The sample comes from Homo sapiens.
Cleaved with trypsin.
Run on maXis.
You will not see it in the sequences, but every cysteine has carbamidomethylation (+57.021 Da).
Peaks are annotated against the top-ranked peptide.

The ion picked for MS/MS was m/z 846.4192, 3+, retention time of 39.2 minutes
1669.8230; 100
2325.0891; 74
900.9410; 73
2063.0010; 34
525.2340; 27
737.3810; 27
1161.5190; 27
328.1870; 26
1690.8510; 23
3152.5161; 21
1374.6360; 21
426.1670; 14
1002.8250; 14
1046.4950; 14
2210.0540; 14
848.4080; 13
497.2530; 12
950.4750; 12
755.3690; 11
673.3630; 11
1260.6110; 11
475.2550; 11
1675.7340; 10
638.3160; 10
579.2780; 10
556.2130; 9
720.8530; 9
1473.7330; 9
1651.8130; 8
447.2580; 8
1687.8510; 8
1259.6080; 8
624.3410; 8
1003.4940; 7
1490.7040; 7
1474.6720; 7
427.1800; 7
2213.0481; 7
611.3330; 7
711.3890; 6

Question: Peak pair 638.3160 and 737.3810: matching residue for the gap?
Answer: That is a gap of 99.0650, so it matches valine (V) (residue mass 99.0684).

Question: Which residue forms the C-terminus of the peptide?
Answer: K, that is, lysine.

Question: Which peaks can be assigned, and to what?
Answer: b3 = 328.1870 | DFY internal = 426.1670 | a4 = 447.2580 | b4 = 475.2550 | VDFY internal = 525.2340 | b5 = 638.3160 | y5 = 711.3890 | b6 = 737.3810 | y15²⁺ = 900.9410 | y16²⁺ = 950.4750 | y8 = 1046.4950 | y9 = 1161.5190 | y10 = 1260.6110 | y11 = 1374.6360 | b13-H2O = 1473.7330 | y14-H2O = 1651.8130 | y14 = 1669.8230 | y17 = 2063.0010 | y18 = 2210.0540 | y19 = 2325.0891

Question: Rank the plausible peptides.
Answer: LVDFYVMPVVNVDGYDYSWKK
Assignment confidence: 99%

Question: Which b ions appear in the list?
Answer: b3, b4, b5 and b6.

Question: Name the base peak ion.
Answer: The peak at m/z 1669.8230 comes from y14, that is, the last 14 residues (PVVNVDGYDYSWKK), charge 1+.

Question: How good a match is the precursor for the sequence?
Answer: Against the calculated m/z of 846.4189, the error is +0.4 ppm.

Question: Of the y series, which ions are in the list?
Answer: y5, y8, y9, y10, y11, y14, y15, y16, y17, y18 and y19.